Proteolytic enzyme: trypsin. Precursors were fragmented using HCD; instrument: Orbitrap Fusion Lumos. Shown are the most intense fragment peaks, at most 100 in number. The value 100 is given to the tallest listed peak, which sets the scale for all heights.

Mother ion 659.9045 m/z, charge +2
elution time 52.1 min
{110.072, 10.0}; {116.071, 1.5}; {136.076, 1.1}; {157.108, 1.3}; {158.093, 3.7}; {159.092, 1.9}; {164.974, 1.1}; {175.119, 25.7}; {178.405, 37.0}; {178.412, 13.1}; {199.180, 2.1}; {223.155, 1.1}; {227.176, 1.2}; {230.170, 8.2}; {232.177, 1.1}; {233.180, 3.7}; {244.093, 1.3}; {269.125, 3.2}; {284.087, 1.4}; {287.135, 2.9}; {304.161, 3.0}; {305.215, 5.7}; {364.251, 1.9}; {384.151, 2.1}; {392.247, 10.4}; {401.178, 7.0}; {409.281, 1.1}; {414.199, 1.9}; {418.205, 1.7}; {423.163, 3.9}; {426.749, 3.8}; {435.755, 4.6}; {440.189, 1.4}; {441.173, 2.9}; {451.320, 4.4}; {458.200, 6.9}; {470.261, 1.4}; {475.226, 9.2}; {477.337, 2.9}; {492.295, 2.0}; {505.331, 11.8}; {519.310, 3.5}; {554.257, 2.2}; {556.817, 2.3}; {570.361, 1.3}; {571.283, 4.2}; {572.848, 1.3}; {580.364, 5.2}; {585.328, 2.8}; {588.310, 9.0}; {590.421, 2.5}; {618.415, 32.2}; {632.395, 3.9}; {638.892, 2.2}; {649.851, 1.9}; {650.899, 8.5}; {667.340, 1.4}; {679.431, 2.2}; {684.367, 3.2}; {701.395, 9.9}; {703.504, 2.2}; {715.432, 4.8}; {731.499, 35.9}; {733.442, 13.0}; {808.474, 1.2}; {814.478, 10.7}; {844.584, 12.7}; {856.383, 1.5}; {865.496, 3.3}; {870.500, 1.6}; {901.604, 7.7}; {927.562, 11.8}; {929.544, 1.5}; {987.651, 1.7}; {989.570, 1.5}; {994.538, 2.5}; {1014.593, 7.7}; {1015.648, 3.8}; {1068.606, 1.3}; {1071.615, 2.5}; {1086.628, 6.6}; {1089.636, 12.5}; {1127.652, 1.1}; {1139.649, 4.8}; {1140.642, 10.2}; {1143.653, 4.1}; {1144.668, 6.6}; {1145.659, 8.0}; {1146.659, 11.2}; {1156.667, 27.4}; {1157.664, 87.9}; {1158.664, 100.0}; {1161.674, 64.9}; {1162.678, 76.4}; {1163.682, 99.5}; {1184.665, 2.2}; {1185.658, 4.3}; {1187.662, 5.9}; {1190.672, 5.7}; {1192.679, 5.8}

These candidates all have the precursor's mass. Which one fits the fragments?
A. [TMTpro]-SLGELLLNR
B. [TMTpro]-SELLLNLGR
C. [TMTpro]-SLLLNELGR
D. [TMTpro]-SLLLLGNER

[TMTpro]-SLLLLGNER (D).

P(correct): 99%
Peaks accounted for: 157.108 (y1-H2O), 158.093 (y1-NH3), 175.119 (y1), 287.135 (y2-NH3), 304.161 (y2), 305.215 (whole tag), 364.251 (a1), 392.247 (b1), 401.178 (y3-NH3), 414.199 (internal-LGNE), 418.205 (y3), 458.200 (y4-NH3), 475.226 (y4), 477.337 (a2), 505.331 (b2), 571.283 (y5-NH3), 588.310 (y5), 590.421 (a3), 618.415 (b3), 650.899 (prec-H2O(2+)), 684.367 (y6-NH3), 701.395 (y6), 703.504 (a4), 731.499 (b4), 814.478 (y7), 844.584 (b5), 901.604 (b6), 927.562 (y8), 987.651 (a7), 1015.648 (b7)